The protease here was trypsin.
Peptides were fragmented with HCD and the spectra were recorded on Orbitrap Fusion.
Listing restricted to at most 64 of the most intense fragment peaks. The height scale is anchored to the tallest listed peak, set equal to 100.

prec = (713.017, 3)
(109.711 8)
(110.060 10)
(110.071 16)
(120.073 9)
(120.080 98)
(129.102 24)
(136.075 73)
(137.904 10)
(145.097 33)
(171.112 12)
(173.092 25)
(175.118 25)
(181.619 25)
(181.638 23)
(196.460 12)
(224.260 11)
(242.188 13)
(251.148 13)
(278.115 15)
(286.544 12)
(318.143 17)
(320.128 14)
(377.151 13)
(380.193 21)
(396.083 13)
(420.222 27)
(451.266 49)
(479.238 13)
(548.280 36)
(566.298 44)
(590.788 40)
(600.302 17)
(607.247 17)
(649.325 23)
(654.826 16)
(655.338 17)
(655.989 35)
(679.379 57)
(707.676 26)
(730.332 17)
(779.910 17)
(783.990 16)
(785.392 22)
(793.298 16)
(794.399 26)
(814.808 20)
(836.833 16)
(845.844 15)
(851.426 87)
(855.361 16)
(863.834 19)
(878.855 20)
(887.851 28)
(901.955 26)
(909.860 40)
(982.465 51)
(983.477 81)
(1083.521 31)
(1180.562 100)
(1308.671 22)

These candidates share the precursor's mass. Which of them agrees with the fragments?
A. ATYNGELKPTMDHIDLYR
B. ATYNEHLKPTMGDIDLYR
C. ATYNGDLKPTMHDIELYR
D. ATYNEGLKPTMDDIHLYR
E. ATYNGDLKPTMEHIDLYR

B, that is, ATYNEHLKPTMGDIDLYR. How many b and y ions does each candidate match? 5 for A, 15 for B, 3 for C, 4 for D and 5 for E.

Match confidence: very high, 99%
Marked peaks:
* 175.12 = y1+
* 451.27 = y3+
* 566.30 = y4+
* 679.38 = y5+
* 794.40 = y6+
* 851.43 = y7+
* 982.47 = y8+
* 1083.52 = y9+
* 1180.56 = y10+
* 590.79 = y10++
* 1308.67 = y11+
* 654.83 = y11++
* 779.91 = y13++
* 173.09 = b2+
* 479.24 = b8++
* 548.28 = y4-H2O+
* 318.14 = b3-H2O+
* 145.10 = a2+
* 242.19 = int(LK)
* 251.15 = int(HL)
* 278.12 = int(YN)
* 380.19 = int(EHL)
* 110.07 = Imm-H
* 136.08 = Imm-Y